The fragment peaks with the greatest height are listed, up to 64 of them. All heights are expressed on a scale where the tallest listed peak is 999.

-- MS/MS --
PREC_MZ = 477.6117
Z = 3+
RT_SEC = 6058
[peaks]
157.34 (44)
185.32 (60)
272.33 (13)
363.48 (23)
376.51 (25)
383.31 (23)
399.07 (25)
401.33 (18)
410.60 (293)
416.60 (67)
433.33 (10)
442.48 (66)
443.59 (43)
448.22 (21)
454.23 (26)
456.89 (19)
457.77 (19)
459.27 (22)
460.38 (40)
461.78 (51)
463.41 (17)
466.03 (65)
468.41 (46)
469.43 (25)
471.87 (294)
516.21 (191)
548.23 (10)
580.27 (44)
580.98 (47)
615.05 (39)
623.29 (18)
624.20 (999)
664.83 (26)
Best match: ALSEFSALVHK(tmt) (prob. 0.99)
Mods: a TMT 6/10/11-plex tag on K11
Molecular formula: C63[13C]4H108N15[15N]O18
Calculated monoisotopic mass: 1429.8132 Da
Precursor error: +0.0 ppm
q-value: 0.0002
Precursor neutral mass: 1429.813 Da
Order taken from the database: A1-L2, S6-K11
Peak assignments:
m/z 442.48: y6++
m/z 516.21: y7++ +F
m/z 580.27: y8++ +E
m/z 624.20: y9++ +S
m/z 185.32: b2 +AL
m/z 548.23: b5 +SEF
m/z 410.60: b8++ or y9-H2O+++
m/z 471.87: parent-H2O+++

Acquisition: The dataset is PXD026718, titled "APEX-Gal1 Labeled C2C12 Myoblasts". The sample originates from Mus musculus. Experimental condition: strain: C2C12; material: myoblast cells; treatment: APEX-galectin-1 proximity labeling; extract: streptavidin enrichment of biotinylated proteins. Enzyme used for proteolysis: trypsin. Setup: Orbitrap Fusion, CID. Expect fragment mass errors of up to 0.5 m/z.